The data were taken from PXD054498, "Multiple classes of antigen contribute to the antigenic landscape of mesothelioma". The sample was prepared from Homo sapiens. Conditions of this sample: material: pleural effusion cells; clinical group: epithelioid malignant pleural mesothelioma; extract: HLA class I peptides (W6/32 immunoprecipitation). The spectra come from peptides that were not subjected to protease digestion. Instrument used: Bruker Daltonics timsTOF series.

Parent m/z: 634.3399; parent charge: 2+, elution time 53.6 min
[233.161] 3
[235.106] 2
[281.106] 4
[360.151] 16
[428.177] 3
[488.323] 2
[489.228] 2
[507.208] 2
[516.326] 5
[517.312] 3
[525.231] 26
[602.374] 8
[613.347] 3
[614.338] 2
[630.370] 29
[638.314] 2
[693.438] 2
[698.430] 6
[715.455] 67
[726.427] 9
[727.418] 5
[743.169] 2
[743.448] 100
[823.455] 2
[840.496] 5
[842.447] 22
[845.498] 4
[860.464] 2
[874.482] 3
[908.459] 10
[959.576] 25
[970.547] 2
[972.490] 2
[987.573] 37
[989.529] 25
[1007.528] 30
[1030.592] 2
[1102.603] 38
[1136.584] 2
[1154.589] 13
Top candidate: IFVRNLPFDF
ID confidence: 99%
Mods: none; Theoretical neutral mass: 1266.6761 Da; Mass error: -8.5 ppm; Explained intensity: 89%; Bond coverage: 9 of 9; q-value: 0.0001; From protein: Heterogeneous nuclear ribonucleoprotein M (HNRNPM, P52272); Species: Homo sapiens
Labelled peaks: 233.161 = a2; 281.106 = y2; 360.151 = internal-PFD; 428.177 = y3; 516.326 = b4; 525.231 = y4; 602.374 = a5; 613.347 = b5-NH3; 630.370 = b5; 638.314 = y5; 715.455 = a6; 726.427 = b6-NH3; 727.418 = b6-NH3 iso1; 743.448 = b6; 840.496 = b7; 908.459 = y7; 959.576 = a8; 970.547 = b8-NH3; 987.573 = b8; 989.529 = y8-H2O; 1007.528 = y8; 1102.603 = b9; 1136.584 = y9-H2O; 1154.589 = y9